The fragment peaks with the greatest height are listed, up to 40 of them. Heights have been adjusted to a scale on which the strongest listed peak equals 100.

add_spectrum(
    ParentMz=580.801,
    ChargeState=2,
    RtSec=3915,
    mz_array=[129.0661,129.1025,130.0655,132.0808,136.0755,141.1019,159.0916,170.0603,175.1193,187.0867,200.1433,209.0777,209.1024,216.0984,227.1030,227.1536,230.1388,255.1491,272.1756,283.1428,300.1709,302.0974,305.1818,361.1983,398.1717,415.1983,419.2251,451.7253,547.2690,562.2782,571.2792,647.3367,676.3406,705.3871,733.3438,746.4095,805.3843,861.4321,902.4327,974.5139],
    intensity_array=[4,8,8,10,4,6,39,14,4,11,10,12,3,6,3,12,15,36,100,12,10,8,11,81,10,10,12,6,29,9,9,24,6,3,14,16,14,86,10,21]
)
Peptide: WIDVVENTGK
Reliability: confident
Lower-ranked matches: none close
Modified residues: none
Chemical formula: C52H81N13O17
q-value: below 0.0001
Source protein: Oligopeptidase F (BSQ49_03275, A0A3Q8C8Z4)
Taxon: Liquorilactobacillus hordei
Ion assignments:
272.1756	a2+
861.4321	y8+
159.0916	imm(W)
647.3367	y6+
974.5139	y9+
746.4095	y7+
419.2251	y4+
305.1818	y3+
415.1983	b3+
300.1709	b2+
129.1025	y1-H2O+
216.0984	int. NT

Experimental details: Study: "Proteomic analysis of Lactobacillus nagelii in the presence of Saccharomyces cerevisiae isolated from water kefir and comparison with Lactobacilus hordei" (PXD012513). The sample: organism: Liquorilactobacillus hordei; strain: TMW 1.1822; material: whole culture cells; treatment: none (single culture); time: 10 hour; medium: water kefir medium. The sample was digested using trypsin. Acquisition: HCD on Q Exactive HF.